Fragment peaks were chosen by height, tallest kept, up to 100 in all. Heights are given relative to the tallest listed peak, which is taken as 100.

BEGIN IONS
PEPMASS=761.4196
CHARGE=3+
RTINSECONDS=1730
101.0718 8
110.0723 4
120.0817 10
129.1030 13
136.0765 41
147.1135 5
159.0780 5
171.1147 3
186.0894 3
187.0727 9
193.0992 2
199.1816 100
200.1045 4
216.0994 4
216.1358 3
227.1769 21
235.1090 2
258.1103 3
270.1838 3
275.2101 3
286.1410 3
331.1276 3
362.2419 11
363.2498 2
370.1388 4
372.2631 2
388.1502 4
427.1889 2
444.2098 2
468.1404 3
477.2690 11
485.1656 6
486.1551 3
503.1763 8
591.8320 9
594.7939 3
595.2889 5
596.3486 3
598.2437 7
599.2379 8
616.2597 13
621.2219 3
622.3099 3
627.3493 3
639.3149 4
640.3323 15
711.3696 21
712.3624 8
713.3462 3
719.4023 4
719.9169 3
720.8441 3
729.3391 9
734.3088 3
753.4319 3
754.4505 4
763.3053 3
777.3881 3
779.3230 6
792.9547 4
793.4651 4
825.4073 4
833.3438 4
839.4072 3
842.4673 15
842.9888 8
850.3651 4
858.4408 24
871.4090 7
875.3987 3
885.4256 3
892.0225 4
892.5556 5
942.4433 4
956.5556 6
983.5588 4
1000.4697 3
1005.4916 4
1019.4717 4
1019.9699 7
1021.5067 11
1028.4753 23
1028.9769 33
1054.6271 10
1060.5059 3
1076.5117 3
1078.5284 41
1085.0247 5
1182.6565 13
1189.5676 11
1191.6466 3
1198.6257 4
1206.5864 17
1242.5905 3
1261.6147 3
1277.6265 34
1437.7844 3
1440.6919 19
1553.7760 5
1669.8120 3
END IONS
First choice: DAANQVVFFVHPAANKIEIAK
Assignment confidence: very likely, 90%
Formula: C105H164N28O29 | Bonds covered: 7 of 20 | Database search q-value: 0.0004 | Precursor neutral mass: 2281.237 Da | Residues the ladder does not order: D1-A2, N4-Q5, F8-V10, P12-A20
Peaks accounted for:
* 101.07 = immonium Q
* 110.07 = immonium H
* 120.08 = immonium F
* 129.10 = y1-H2O
* 147.11 = y1
* 159.08 = a2
* 187.07 = b2
* 258.11 = b3
* 596.35 = y11^2+
* 792.95 = y14^2+
* 892.02 = y16^2+
* 1054.63 = y10
Likely interfering peptide: IIGDNTDLYAQGYFAYDSKK (3+), giving b2 227.18, y2 275.21, y3 362.24, y4 477.27, y5 640.33, y6 711.37, y7 858.44, b9 1005.49, y8 1021.51, y9 1078.53, y10 1206.59, b12 1261.61, y11 1277.63, y12 1440.69, y13 1553.78

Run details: The peptides result from digestion with trypsin. The instrument was Orbitrap Exploris 480, and the fragmentation method was HCD.